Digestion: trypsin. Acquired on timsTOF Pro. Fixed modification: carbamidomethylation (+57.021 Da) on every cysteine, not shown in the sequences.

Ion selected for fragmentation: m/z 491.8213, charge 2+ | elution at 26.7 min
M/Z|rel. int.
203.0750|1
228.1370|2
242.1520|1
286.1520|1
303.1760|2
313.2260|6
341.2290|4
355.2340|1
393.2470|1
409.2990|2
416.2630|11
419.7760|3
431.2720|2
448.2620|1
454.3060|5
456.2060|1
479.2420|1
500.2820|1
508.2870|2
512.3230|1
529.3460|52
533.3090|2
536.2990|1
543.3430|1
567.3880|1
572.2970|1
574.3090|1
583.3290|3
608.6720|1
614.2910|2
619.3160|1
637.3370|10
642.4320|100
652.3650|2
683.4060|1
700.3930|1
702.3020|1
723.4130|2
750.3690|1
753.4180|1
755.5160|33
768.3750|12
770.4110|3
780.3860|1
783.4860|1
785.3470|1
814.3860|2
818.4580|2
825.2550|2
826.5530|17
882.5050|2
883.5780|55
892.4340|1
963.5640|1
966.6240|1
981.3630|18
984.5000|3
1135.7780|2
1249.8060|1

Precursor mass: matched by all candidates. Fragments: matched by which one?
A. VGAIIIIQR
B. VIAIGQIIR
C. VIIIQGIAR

A: VGAIIIIQR. Ion matches (b and y): 10 for A, 3 for B and 3 for C.

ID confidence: very likely
Peaks accounted for: y(2) 303.1760; y(3) 416.2630; y(4) 529.3460; y(5) 642.4320; y(6) 755.5160; y(7) 826.5530; y(8) 883.5780; b(3) 228.1370; b(5) 454.3060; b(6) 567.3880; y(2)-NH3 286.1520; y(4)-NH3 512.3230; int(IQ) 242.1520; int(IIQ) 355.2340